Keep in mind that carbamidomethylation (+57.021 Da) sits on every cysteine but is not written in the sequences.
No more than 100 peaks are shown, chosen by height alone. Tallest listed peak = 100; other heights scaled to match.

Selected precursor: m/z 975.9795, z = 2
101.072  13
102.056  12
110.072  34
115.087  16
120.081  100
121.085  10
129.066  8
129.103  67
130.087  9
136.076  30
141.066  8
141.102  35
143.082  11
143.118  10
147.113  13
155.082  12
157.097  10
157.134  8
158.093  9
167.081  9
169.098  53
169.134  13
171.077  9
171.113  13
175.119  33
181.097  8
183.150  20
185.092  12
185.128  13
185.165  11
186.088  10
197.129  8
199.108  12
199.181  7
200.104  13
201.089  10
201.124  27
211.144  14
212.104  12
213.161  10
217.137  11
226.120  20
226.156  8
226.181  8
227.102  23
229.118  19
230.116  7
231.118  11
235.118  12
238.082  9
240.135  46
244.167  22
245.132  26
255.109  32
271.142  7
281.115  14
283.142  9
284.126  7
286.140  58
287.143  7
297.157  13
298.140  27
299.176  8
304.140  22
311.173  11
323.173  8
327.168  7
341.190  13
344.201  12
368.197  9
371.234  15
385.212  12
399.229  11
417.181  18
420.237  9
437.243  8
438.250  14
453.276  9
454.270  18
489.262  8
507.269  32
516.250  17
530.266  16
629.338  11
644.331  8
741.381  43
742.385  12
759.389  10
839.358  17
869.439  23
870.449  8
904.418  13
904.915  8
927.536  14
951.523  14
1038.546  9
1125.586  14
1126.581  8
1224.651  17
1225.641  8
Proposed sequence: LGDLMVVSSPIPHS(ph)PHGK [0.99]
PTMs: phosphorylation on S14
Formula: C83H136N23O27PS
Monoisotopic mass: 1949.9434 Da
Error: +0.5 ppm
Intensity explained: 32%
Order not shown by the fragments: L1-G2, V7-I11, P12-S14, P15-G17
Fragment ions:
ion	m/z
y1	147.113
y4	438.250
y7	839.358
b2	171.113
b3	286.140
b4	399.229
b5	530.266
b6	629.338
y1-H2O	129.103
y1-NH3	130.087
y4-H2O	420.237
y5-H3PO4	507.269
y6-H3PO4	644.331
y7-H3PO4	741.381
y9-H3PO4	951.523
y9-H2O^2	516.250
y10-H3PO4	1038.546
y11-H3PO4	1125.586
y12-H3PO4	1224.651
a2	143.118
a4	371.234
int LMV	344.201
int SSPI	385.212
int GDLM	417.181
immonium H	110.072
b3 isotope	287.143
y7-H3PO4 isotope	742.385
y11-H3PO4 isotope	1126.581
y12-H3PO4 isotope	1225.641

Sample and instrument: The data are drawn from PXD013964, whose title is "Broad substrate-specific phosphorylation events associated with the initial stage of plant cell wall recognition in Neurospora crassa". The biological material was derived from Neurospora crassa. Conditions of this sample: strain: FGSC 2489; genotype: wild type; medium: Vogel's salts, pre-grown on 2% sucrose; treatment: D-glucose; dose: 2 mM; time: 2 minute; extract: IMAC phosphopeptide enrichment. Data acquired on Q Exactive.